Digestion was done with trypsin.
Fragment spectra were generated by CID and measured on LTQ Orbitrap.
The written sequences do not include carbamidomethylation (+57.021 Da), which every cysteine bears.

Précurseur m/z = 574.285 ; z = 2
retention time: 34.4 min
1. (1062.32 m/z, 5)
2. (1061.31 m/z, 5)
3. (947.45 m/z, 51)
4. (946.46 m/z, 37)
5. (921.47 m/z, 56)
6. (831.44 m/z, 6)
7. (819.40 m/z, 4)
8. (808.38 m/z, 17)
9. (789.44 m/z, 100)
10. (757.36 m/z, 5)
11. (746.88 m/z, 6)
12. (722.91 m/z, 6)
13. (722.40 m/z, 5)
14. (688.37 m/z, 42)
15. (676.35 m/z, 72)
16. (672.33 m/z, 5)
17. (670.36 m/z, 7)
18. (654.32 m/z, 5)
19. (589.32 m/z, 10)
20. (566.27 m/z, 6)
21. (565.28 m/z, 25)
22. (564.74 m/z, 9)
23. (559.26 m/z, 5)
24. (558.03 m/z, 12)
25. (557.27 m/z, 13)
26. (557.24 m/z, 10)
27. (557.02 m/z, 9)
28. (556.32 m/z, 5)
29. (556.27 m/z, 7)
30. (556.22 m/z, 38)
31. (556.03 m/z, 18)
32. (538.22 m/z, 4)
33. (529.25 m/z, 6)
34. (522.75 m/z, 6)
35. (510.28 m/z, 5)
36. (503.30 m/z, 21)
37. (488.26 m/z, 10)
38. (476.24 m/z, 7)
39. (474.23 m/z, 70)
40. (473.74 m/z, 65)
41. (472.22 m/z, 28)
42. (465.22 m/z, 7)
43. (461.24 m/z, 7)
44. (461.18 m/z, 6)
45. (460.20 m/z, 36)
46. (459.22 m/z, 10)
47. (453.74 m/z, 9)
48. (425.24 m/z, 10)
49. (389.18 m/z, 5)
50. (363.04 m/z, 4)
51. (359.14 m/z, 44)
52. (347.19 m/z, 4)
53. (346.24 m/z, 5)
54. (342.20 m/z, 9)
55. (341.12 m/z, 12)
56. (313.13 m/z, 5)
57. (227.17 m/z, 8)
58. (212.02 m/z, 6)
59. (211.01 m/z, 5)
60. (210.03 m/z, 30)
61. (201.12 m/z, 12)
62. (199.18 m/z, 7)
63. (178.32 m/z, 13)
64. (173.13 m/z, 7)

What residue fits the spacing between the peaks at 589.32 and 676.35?
The step is 87.03; serine (S) has residue mass 87.03 and matches it.

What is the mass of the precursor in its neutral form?
Computed: 1146.555 Da. Method: (m/z − 1.00728) × 2.

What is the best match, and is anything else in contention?
1. DGWISLEAEK	0.99

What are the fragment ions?
789.44 [y7]; 676.35 [y6]; 359.14 [b3]; 472.22 [b4]; 565.28 [prec-H2O++]; 341.12 [b3-H2O]; 488.26 [y8++]; 589.32 [y5]; 476.24 [y4]; 559.26 [b5]; 654.32 [b6-H2O]; 672.33 [b6]; 347.19 [y3]

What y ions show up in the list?
y3, y4, y5, y6, y7 and y8.